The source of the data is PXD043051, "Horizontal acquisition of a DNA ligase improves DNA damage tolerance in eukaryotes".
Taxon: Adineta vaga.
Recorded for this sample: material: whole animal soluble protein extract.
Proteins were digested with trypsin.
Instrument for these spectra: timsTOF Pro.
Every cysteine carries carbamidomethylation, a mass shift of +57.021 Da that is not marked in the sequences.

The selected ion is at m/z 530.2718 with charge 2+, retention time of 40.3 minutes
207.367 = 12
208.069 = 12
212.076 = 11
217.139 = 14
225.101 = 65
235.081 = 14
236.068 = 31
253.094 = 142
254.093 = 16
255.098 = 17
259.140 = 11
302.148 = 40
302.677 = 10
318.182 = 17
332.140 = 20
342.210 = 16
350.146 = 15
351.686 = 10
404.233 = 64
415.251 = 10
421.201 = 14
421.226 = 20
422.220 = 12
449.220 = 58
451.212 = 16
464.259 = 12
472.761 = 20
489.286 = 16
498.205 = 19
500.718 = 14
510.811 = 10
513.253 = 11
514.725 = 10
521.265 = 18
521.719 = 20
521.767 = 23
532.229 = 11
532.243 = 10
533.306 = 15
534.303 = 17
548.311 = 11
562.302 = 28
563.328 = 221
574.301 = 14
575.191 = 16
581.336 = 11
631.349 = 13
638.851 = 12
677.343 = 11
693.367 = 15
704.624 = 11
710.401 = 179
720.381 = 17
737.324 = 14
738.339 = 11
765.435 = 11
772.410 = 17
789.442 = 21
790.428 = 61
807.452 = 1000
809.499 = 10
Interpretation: DHPFGFIAR, 98%
Modified residues: none
Molecular formula: C50H70N14O12
Cleavages seen: 4 of 8
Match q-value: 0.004
Marked peaks: 225.101 is a2, 235.081 is b2-H2O, 253.094 is b2, 302.148 is internal PFG, 318.182 is internal GFI, 332.140 is b3-H2O, 342.210 is y3-NH3, 350.146 is b3, 404.233 is y7 2+, 449.220 is internal PFGF, 472.761 is y8 2+, 489.286 is y4-NH3, 521.265 is p-H2O 2+, 521.767 is p-NH3 2+, 562.302 is internal PFGFI, 563.328 is y5, 693.367 is y6-NH3, 710.401 is y6, 790.428 is y7-NH3, 807.452 is y7